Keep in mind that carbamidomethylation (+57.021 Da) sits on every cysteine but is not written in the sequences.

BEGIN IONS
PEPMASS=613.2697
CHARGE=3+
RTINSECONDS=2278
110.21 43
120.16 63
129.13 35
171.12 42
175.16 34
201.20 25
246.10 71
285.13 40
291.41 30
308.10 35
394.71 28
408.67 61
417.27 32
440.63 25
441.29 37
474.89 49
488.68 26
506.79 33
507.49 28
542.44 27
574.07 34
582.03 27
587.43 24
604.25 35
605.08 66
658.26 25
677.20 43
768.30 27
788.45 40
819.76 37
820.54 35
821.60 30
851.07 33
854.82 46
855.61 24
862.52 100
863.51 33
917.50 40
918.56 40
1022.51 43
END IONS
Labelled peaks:
175.16 y1 +R
246.10 y2 +A
862.52 y7
1022.51 y8 +C
677.20 y11^2 +PPH
851.07 y14^2 +FEA
285.13 b2 +HF
408.67 b7^2
488.68 b8^2 +C
768.30 y13-H2O^2
110.21 H immonium
120.16 F immonium
863.51 y7 isotope
Possible sequences:
#1 HFEAPPHCPMCLDAR - confident, 99%
Mods: only the fixed ones
Elemental formula: C78H116N24O22S3
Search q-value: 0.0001
Order not fixed by the main ion series: E3-A4, P5-H7, P9-D13

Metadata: organism=Methylorubrum extorquens PA1. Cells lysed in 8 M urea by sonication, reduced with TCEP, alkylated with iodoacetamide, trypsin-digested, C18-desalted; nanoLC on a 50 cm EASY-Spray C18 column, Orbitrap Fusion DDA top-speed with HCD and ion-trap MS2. The sample: strain: PA1; material: bacterial cells. Digestion: trypsin. Fragmentation: HCD; instrument: Orbitrap Fusion. Fragments were measured at unit resolution, so match them within 0.5 m/z.